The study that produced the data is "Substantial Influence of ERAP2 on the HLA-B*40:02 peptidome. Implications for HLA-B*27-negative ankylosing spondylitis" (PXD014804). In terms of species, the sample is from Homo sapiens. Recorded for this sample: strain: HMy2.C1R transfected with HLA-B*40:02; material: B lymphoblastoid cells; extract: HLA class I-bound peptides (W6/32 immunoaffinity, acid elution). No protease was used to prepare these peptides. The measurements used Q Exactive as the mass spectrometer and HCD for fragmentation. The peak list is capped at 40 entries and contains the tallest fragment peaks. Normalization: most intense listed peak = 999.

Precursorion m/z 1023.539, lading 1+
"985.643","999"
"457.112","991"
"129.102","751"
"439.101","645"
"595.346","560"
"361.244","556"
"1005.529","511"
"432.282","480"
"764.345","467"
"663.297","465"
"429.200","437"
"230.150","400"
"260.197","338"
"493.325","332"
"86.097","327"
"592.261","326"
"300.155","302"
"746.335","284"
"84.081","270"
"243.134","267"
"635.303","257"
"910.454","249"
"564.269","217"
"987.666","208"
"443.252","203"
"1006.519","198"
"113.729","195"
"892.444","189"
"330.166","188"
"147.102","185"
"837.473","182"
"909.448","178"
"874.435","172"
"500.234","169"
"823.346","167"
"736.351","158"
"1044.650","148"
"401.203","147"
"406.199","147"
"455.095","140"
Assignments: 260.197 (y2 +KI); 361.244 (y3 +T); 432.282 (y4 +A); 595.346 (y5 +Y); 837.473 (y7 +LE); 300.155 (b3 +GEL); 429.200 (b4 +E); 592.261 (b5 +Y); 663.297 (b6 +A); 764.345 (b7 +T); 892.444 (b8 +K); 746.335 (b7-H2O); 874.435 (b8-H2O); 401.203 (a4); 564.269 (a5); 635.303 (a6); 736.351 (a7); 1005.529 (precursor-H2O); 1006.519 (precursor-NH3); 230.150 (internal TK); 243.134 (internal EL); 406.199 (internal LEY); 84.081 (imm(K-NH3)); 86.097 (imm(L/I))
ID: GELEYATKI (very high)
Modifications: none
Formula: C46H74N10O16
Theoretical neutral mass: 1022.5284 Da
Intensity explained: 57%